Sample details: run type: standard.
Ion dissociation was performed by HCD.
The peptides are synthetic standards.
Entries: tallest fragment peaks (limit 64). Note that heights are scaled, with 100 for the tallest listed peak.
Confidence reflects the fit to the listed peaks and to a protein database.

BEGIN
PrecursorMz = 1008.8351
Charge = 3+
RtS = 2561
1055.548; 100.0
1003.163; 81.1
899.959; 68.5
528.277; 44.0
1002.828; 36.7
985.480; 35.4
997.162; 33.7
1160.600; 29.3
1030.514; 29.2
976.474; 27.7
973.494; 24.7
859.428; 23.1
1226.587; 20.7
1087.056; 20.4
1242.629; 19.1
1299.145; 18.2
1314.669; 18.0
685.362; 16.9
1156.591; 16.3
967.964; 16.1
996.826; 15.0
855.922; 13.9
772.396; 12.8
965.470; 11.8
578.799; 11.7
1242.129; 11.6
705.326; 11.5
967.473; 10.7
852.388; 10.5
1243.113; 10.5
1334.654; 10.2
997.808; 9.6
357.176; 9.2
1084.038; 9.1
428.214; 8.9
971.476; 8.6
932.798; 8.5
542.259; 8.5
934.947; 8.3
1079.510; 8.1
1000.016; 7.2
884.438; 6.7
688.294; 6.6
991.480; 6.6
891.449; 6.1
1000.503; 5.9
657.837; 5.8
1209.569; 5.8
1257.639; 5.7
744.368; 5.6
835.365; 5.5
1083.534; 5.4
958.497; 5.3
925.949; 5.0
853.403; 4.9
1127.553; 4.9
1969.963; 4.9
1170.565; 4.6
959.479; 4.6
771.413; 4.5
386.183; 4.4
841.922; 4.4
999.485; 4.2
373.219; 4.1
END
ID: IDQANYFLNFPC(+57.02)KVGTTPVSSPSQTPR (prob. 99%)
PTMs: carbamidomethylation on C12 | Monoisotopic mass: 3023.4811 Da | Precursor mass error: +0.8 ppm | Share of listed intensity explained: 85% | Bond coverage: 19 of 26 | Order not fixed by the main ion series: I1-D2, P11-C12, K13-V14, P22-Q24, T25-R27
Identified fragments: b3 = 357.176; y3 = 373.219; internal-PC(+57.02)K = 386.183; b4 = 428.214; y10^2+ = 528.277; b5 = 542.259; y11^2+ = 578.799; y13^2+ = 657.837; y6 = 685.362; b6-17 = 688.294; b6 = 705.326; y15^2+ = 771.413; y7 = 772.396; b7-17 = 835.365; b7 = 852.388; b14^2+ = 855.922; y8 = 859.428; b15^2+ = 884.438; y17-17^2+ = 891.449; y17^2+ = 899.959; b16-18^2+ = 925.949; y25^3+ = 932.798; b16^2+ = 934.947; y9 = 958.497; b8 = 965.470; y18^2+ = 973.494; b17-18^2+ = 976.474; b17^2+ = 985.480; precursor-18^3+ = 1002.828; precursor-17^3+ = 1003.163; y19^2+ = 1030.514; y10 = 1055.548; b9 = 1079.510; b19^2+ = 1083.534; b19^2+ isotope = 1084.038; y20^2+ = 1087.056; y11 = 1156.591; y21^2+ = 1160.600; b21^2+ = 1170.565; b10-17 = 1209.569; b10 = 1226.587; y22^2+ = 1242.129; y22^2+ isotope = 1242.629; y12 = 1257.639; y23^2+ = 1299.145; y13 = 1314.669; y24^2+ = 1334.654; b17 = 1969.963